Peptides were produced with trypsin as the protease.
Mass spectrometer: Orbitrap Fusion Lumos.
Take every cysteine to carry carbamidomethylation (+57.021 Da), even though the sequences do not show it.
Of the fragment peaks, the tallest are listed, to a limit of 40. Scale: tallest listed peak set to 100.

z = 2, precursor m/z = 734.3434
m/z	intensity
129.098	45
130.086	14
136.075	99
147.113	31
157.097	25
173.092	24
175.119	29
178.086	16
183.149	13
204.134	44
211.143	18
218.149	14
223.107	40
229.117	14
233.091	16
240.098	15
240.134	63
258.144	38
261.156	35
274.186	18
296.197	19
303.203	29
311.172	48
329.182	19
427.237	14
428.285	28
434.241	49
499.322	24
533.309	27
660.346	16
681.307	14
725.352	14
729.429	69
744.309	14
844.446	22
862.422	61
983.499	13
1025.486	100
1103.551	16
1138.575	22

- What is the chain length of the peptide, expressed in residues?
  Residue count: 15.

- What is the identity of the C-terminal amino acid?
  It is lysine (K).

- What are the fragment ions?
  147.113: y1 +K
204.134: y2 +G
303.203: y3 +V
434.241: y4 +M
533.309: y5 +V
729.429: y7 +PV
844.446: y8 +D
1103.551: y11 +GSD
130.086: y1-NH3
233.091: b2-H2O
223.107: a2
296.197: PVV internal
427.237: PVVM internal
136.075: Y immonium

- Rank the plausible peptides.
  YSGGGSDDPVVMVGK, 99%

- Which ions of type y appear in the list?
  y1, y2, y3, y4, y5, y7, y8 and y11.

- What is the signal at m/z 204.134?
  m/z 204.134 = y2; the last 2 residues (GK), charge 1+.